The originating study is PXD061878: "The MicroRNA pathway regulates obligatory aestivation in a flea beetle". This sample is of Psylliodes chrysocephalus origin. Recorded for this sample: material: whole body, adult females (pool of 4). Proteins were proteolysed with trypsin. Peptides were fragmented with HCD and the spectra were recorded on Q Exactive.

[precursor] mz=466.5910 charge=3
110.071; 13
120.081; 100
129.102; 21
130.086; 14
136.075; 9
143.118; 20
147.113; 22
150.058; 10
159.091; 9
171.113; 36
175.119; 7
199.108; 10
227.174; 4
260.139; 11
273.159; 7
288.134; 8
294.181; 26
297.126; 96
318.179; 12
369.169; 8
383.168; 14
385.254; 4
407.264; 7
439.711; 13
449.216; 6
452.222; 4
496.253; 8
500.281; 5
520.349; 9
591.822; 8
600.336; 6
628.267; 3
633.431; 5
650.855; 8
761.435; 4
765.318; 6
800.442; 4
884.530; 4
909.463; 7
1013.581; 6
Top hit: PTWENHLLIFK
ID confidence: confident
Lower-ranked matches: -
Precursor mass error: +0.6 ppm; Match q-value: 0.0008; From protein: Aspartate aminotransferase (PSYICH_LOCUS5373, A0A9P0CRM2); Location: 131-141; Order taken from the database: none
Fragment annotation:
120.081 → imm F
171.113 → a2
294.181 → y2
147.113 → y1
129.102 → y1-H2O
383.168 → b6^2+
130.086 → y1-NH3
110.071 → imm H
439.711 → b7^2+
260.139 → TW-CO internal
199.108 → b2
520.349 → y4
159.091 → imm W
650.855 → y10^2+
591.822 → y9-NH3^2+
496.253 → b8^2+
288.134 → TW internal
407.264 → y3
600.336 → y9^2+
1013.581 → y8
633.431 → y5
884.530 → y7
227.174 → LL internal
628.267 → b5